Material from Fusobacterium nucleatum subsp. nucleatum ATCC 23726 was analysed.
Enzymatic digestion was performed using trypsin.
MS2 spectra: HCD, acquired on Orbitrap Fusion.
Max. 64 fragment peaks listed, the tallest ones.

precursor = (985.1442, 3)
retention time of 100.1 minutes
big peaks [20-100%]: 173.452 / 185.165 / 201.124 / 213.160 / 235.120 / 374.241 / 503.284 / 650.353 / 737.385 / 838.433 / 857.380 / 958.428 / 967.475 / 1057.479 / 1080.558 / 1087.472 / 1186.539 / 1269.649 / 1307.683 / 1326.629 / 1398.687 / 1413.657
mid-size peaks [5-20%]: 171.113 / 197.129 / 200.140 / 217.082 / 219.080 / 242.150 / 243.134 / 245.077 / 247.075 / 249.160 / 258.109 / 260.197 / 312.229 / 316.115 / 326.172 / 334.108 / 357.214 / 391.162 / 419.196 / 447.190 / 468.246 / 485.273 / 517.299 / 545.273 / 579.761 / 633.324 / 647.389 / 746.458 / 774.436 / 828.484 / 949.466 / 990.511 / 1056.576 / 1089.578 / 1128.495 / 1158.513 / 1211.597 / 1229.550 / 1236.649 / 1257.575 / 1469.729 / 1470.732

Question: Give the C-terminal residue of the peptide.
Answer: K, lysine.

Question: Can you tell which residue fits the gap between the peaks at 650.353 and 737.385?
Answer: Observed 87.032, residue mass 87.032, matched to serine (S).

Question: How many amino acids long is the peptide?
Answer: 27 residues.

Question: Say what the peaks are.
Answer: y2 260.197, y3 374.241, y4 503.284, y5 650.353, y6 737.385, y7 838.433, y8 967.475, y9 1080.558, y10 1211.597, y11 1326.629, y12 1413.657, b2 213.160, b3 312.229, b6 647.389, b7 746.458, b12 1269.649, b13 1398.687, b14 1469.729, y3-NH3 357.214, y4-H2O 485.273, y5-NH3 633.324, y8-H2O 949.466, a2 185.165, int. VT 201.124, int. TD 217.082, int. N[Deamidated]M-CO 219.080, int. PH 235.120, int. IE 243.134, int. DE 245.077, int. N[Deamidated]M 247.075, int. DEA 316.115, int. SN[Deamidated]M 334.108, int. FEN 391.162, int. SN[Deamidated]MI 447.190, b14 13C 1470.732

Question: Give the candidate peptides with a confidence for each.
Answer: VLVTPHVGSYTDEAASN[Deamidated]MIETSFENLK
Confidence: high

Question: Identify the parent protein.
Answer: 4-phosphoerythronate dehydrogenase (pdxB, D5RE86), residues 298 to 324.

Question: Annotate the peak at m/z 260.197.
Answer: m/z 260.197 corresponds to y2, i.e. the last 2 residues (LK), charge 1+.